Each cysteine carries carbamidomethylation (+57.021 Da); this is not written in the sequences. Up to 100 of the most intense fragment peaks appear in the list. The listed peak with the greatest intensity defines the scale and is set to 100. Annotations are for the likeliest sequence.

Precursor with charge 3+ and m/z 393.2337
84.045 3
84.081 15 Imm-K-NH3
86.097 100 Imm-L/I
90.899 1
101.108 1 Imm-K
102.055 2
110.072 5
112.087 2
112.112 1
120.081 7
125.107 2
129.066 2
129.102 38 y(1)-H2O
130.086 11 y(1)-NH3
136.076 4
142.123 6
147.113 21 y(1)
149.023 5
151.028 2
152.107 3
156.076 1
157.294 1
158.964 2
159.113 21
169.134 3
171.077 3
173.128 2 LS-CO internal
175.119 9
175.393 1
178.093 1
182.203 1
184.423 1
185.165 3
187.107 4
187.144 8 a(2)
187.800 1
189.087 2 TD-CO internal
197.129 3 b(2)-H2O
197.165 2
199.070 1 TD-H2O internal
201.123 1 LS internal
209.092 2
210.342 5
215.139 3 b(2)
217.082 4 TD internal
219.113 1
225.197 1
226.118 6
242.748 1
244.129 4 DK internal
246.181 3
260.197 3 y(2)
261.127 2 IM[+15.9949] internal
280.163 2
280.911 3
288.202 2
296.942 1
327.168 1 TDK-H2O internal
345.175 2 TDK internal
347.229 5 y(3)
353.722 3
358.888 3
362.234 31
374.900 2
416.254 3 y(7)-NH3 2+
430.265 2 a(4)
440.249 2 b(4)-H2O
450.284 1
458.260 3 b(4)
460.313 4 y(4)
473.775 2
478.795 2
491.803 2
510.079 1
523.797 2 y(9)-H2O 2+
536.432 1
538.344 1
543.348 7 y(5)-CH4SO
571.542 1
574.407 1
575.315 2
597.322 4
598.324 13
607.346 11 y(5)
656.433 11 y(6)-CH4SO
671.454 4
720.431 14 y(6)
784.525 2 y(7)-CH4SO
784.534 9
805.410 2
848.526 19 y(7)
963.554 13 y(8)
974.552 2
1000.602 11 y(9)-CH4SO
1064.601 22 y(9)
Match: LTDKIM[+15.9949]LSIK, secure, 99%
Molecular formula: C52H96N12O16S
Mass error: +0.4 ppm
Intensity explained: 62%
Bond coverage: 9 of 9
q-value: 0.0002
From protein: DUF432 domain-containing protein (NCAV_1319, A0A2K5AS74)
Protein's organism: Candidatus Nitrosocaldus
Residues the ladder does not order: none

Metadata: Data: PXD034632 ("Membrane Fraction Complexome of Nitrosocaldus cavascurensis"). Sample organism: Candidatus Nitrosocaldus cavascurensis. Sample conditions: material: cell membrane fraction; medium: freshwater medium with 1 mM ammonium chloride and 1 mM pyruvate; setting: bioreactor batch culture at 68 °C, pH 7.0; extract: n-dodecyl-beta-D-maltoside solubilized membrane proteins, blue-native PAGE gel bands. Enzymatic digestion was performed using trypsin. Data acquired on Q Exactive HF. Peaks come from MaxQuant's processed lists, in which most multiply charged fragments are given as 1+.